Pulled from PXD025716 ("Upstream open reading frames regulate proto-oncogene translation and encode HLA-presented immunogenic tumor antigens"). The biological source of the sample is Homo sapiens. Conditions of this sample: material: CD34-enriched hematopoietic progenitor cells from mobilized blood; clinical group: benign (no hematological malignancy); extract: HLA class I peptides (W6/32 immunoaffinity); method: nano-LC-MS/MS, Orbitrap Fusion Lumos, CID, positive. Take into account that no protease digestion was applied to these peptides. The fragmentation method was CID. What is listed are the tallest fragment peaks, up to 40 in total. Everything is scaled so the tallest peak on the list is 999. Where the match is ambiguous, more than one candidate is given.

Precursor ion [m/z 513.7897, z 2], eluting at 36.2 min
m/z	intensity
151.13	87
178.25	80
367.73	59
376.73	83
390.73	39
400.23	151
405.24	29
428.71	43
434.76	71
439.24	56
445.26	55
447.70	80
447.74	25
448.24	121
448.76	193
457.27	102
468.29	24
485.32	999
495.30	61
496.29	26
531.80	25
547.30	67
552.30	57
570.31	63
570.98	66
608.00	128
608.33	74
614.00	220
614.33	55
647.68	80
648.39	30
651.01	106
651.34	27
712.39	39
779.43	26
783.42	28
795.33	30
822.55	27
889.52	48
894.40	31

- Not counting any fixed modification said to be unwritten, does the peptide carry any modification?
  None to report.

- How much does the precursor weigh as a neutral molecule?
  Computed: 1025.565 Da. Method: (m/z − 1.00728) × 2.

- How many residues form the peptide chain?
  9 amino acid residues.

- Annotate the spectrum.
  457.27 [y4], 889.52 [y8], 445.26 [y8^2], 570.31 [b5], 390.73 [b7^2], 448.24 [b8^2], 552.30 [b5-H2O], 439.24 [b8-H2O^2]

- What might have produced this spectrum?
  HPVVHPLDL (confident, 99%)

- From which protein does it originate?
  Kinetochore-associated protein NSL1 homolog (NSL1, Q96IY1), residues 152 to 160.

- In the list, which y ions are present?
  y4 and y8.

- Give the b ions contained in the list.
  b5, b7 and b8.

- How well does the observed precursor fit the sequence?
  Computed m/z 513.7902, giving -0.9 ppm error.